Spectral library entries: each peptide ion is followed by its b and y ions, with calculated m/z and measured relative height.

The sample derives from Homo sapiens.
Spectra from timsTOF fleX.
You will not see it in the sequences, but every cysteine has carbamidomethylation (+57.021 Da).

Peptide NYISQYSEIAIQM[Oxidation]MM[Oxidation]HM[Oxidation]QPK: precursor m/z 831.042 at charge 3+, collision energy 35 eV
244.166	34	y2
278.114	45	b2
391.198	39	b3
478.230	39	b4
519.260	32	y4
605.248	47	y9^2
606.288	27	b5
697.308	20	y11^2
769.352	34	b6
818.372	51	y13^2
861.888	70	y14^2
934.394	27	y7
943.419	50	y15^2
1007.449	40	y16^2
1050.965	100	y17^2
1098.510	41	b9
1107.507	26	y18^2
1189.038	20	y19^2
1209.488	27	y9

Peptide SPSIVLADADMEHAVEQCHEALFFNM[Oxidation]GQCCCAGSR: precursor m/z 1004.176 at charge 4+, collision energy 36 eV
385.208	63	b4
390.210	36	y4
484.277	85	b5
550.240	66	y5
601.712	66	y10^2
668.398	72	b7
710.271	81	y6
719.338	55	b14^2
732.268	100	y12^2
783.425	37	b8
870.302	87	y7
969.489	34	b10
1055.382	49	y9
1100.529	13	b11
1110.488	16	b20^2
1316.460	40	y11
1324.532	64	y22^2
1610.597	55	y13

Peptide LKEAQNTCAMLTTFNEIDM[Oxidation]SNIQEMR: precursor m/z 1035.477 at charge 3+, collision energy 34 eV
435.202	40	y3
563.261	100	y4
877.420	73	y7
926.932	61	b16^2
945.446	34	b8
1024.455	74	y8
1139.482	21	y9
1260.608	95	b11
1271.585	32	b22^2
1495.652	15	y12

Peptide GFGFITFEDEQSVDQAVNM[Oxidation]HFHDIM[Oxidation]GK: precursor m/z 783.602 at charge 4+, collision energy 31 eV
351.170	31	y3
409.187	39	b4
522.271	100	b5
579.281	50	y5
623.319	50	b6
631.276	86	y10^2
680.810	23	y11^2
716.329	62	y12^2
716.340	20	y6
770.387	46	b7
780.358	65	y13^2
837.872	67	y14^2
887.406	56	y15^2
899.430	47	b8
930.922	71	y16^2
994.951	56	y17^2
1014.457	34	b9
1116.986	52	y19^2
1143.499	19	b10
1181.507	76	y20^2
1305.565	47	y22^2

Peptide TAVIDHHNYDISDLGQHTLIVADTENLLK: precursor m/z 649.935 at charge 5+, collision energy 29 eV
373.281	60	y3
487.324	26	y4
501.777	61	y9^2
526.251	63	b9^2
583.765	75	b10^2
616.366	94	y5
637.330	48	b6
640.307	100	b11^2
683.823	55	b12^2
717.414	71	y6
741.336	45	b13^2
774.389	38	b7
797.878	48	b14^2
826.389	56	b15^2
826.454	57	y15^2
832.441	77	y7
888.432	38	b8
890.418	34	b16^2
903.478	70	y8
958.948	45	b17^2
1002.547	45	y9
1009.472	44	b18^2
1066.014	58	b19^2
1122.556	52	b20^2
1166.522	73	b10

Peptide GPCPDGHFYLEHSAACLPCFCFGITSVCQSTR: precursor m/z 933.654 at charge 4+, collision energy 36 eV
363.199	35	y3
491.257	64	y4
527.192	8	b5
584.213	67	b6
651.288	32	y5
708.324	50	y12^2
750.356	41	y6
820.352	25	b15^2
837.388	8	y7
868.341	48	b8
900.367	38	b16^2
938.436	100	y8
956.909	61	b17^2
1051.520	35	y9
1085.451	54	b19^2
1108.542	50	y10
1158.985	40	b20^2
1161.510	8	y20^2
1239.000	52	b21^2
1255.610	26	y11
1312.534	29	b22^2
1341.045	42	b23^2
1351.103	48	y23^2
1397.587	62	b24^2

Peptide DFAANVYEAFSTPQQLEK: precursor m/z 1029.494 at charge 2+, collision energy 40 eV
276.155	100	y2
389.239	60	y3
618.288	88	b6
742.409	66	y6
843.457	46	y7
930.489	44	y8
981.431	65	b9
1077.557	58	y9
1128.500	11	b10
1148.595	11	y10
1215.532	73	b11
1440.701	30	y12

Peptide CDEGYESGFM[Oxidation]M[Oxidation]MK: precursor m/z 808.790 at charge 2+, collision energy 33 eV
276.065	72	b2
405.107	56	b3
425.189	64	y3
462.129	23	b4
572.224	56	y4
625.192	57	b5
719.292	47	y5
754.235	54	b6
776.314	64	y6
841.267	45	b7
863.346	67	y7
898.288	10	b8
992.389	100	y8
1045.357	21	b9
1155.452	23	y9
1192.392	59	b10
1212.473	55	y10
1341.516	35	y11

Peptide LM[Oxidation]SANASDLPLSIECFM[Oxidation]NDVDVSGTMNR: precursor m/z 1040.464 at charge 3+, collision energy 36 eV
665.304	66	y6
764.372	52	y7
1100.987	38	y19^2
1129.556	32	b11
1216.588	100	b12

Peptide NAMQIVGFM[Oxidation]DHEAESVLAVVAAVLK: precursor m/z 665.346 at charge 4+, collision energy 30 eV
430.302	50	y4
501.340	45	y5
600.408	34	y6
699.476	9	y7
770.513	9	y8
795.340	42	b14^2
838.856	100	b15^2
883.598	51	y9
944.932	49	b17^2
1389.593	20	b12

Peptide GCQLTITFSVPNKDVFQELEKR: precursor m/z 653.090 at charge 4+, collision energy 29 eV
432.257	28	y3
674.383	92	y5
703.375	74	y11^2
751.902	60	y12^2
844.952	74	y14^2
918.486	100	y15^2
969.010	65	y16^2

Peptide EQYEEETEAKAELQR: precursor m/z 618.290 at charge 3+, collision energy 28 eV
523.285	43	y9^2
587.807	54	y10^2
616.341	62	y5
652.328	39	y11^2
716.849	56	y12^2
744.436	32	y6
798.381	100	y13^2
815.473	18	y7
839.876	5	b14^2
944.516	14	y8
1109.427	6	b9
1432.691	5	y12